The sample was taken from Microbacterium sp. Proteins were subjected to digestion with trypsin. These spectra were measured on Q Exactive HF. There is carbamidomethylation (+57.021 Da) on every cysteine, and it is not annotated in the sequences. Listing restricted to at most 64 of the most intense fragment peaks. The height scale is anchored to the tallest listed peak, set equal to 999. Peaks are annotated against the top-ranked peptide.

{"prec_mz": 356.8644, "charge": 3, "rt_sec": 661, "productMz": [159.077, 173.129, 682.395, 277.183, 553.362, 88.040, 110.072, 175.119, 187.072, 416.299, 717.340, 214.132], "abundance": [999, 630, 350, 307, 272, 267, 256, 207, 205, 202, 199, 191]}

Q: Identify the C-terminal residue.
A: Residue: arginine (R).

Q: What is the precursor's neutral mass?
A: M = (m/z − 1.00728) × 3 = 1067.571 Da.

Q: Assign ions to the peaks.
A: y1 at 175.119, y3 at 416.299, y4 at 553.362, y4^2 at 277.183, y5 at 682.395, b2 at 187.072, a1 at 88.040, a2 at 159.077, imm H at 110.072

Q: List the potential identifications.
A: DATVEHKLR
Chance of being right: 99%
Alternatives: -

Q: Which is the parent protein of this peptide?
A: Trigger factor (tig, A0AAD3X5Z6, Microbacterium maritypicum), residues 79 to 87.

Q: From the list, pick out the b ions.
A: b2.

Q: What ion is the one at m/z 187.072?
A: m/z 187.072 is due to b2, that is, the first 2 residues (DA), charge 1+.

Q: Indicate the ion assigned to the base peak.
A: What appears at m/z 159.077 is a2, namely the first 2 residues (DA), charge 1+, minus CO.